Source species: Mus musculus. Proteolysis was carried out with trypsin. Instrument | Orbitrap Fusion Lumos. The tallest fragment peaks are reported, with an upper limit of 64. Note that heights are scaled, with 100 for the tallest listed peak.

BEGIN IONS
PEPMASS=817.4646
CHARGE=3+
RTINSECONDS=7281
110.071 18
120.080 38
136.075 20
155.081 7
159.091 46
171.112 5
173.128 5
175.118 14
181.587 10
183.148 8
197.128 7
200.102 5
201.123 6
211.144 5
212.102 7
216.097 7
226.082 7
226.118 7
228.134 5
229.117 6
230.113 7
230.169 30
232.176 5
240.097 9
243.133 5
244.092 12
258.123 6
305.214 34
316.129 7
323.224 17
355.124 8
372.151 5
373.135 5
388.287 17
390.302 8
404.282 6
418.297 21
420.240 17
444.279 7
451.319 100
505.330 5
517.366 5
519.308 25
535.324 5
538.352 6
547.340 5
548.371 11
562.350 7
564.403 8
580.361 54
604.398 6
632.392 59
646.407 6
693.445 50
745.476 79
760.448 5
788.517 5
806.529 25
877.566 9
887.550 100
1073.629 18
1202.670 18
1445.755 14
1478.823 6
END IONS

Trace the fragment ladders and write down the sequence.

Neutral precursor mass: 2449.372 Da, from m/z 817.4646 at charge 3+.

Beginning at water plus a proton (19.018), read the y ions from the C-terminus:
y1 451.319: +432.301 = K(+304.21)
y2 580.361: +129.042 = E
y3 693.445: +113.084 = L/I
y4 806.529: +113.084 = L/I
y5 877.566: +71.037 = A
Taking the last y ion from MH+ leaves 1572.81 = residues left unassigned

b series (read from the N-terminus; start 1.007, a proton):
b1 420.240: +419.233 = D with the terminal +304.21
b2 519.308: +99.068 = V
b3 632.392: +113.084 = L/I
b4 745.476: +113.084 = L/I
b6 887.550: +142.074 = maybe A + A
b7 1073.629: +186.079 = W
b8 1202.670: +129.041 = E
b10 1445.755: +243.085 = a gap consistent with D + Q, or E + N, or G + W

The complement of y 877.566 lies 128.07 from b 1445.755: Q

Combined: [+304.2071]-DVLL<142.074>WE<243.085>QALLEK[+304.2071]. These steps give only the mass of each gap. Mass does not tell L from I, so L stands for either.

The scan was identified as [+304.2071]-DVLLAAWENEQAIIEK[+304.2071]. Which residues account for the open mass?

The gap of 142.074 is AA, calculated 142.074.
The gap of 243.085 is NE, calculated 243.086.
The whole peptide comes to 2449.371 Da, against 2449.372 measured.

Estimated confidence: near certain
Fragment annotation: 159.09 is immonium W | 200.10 is QA internal | 216.10 is EN-CO internal | 226.08 is EN-H2O internal | 243.13 is IE internal | 244.09 is EN internal | 258.12 is AW internal | 305.21 is intact tag | 316.13 is WE internal | 355.12 is ENE-H2O internal | 372.15 is NEQ internal | 373.14 is ENE internal | 420.24 is b1 | 451.32 is y1 | 519.31 is b2 | 562.35 is y2-H2O | 580.36 is y2 | 604.40 is a3 | 632.39 is b3 | 693.45 is y3 | 745.48 is b4 | 788.52 is y4-H2O | 806.53 is y4 | 877.57 is y5 | 887.55 is b6 | 1073.63 is b7 | 1202.67 is b8 | 1445.76 is b10